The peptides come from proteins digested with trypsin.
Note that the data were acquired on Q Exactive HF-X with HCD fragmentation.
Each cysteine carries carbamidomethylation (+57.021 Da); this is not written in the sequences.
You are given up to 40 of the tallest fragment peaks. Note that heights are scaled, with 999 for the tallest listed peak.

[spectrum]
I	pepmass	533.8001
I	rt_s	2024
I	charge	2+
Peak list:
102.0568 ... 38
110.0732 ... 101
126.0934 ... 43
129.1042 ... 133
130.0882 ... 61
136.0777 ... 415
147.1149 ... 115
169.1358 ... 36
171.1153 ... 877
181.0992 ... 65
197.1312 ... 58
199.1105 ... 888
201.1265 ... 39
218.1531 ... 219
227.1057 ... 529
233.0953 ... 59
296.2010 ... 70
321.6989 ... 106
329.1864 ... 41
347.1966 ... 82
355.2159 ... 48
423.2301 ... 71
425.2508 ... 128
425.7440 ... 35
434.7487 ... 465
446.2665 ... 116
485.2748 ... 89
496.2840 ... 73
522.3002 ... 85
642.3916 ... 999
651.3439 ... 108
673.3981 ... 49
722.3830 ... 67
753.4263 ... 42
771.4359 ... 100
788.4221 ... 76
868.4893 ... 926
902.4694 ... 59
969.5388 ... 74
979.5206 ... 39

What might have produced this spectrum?
PTPEPVVEAK
Match confidence: firm

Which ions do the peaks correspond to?
102.0568: immonium E, 129.1042: y1-H2O+, 130.0882: y1-NH3+, 147.1149: y1+, 169.1358: internal-PV-CO, 171.1153: a2+, 181.0992: b2-H2O+, 197.1312: internal-PV, 199.1105: b2+, 201.1265: y2-NH3+, 218.1531: y2+, 227.1057: internal-PE, 296.2010: internal-PVV, 321.6989: y6++, 329.1864: y3-H2O+, 347.1966: y3+, 423.2301: internal-PEPV, 425.7440: y8-H2O++, 434.7487: y8++, 446.2665: y4+, 485.2748: y9++, 496.2840: internal-PVVEA, 522.3002: internal-PEPVV, 642.3916: y6+, 651.3439: internal-PEPVVE, 753.4263: y7-H2O+, 771.4359: y7+, 868.4893: y8+, 902.4694: b9-H2O+, 969.5388: y9+

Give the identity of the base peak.
The m/z 642.3916 peak is y6+, meaning the last 6 residues (PVVEAK), charge 1+.

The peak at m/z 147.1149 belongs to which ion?
The m/z 147.1149 peak is y1+, meaning the last residue (K), charge 1+.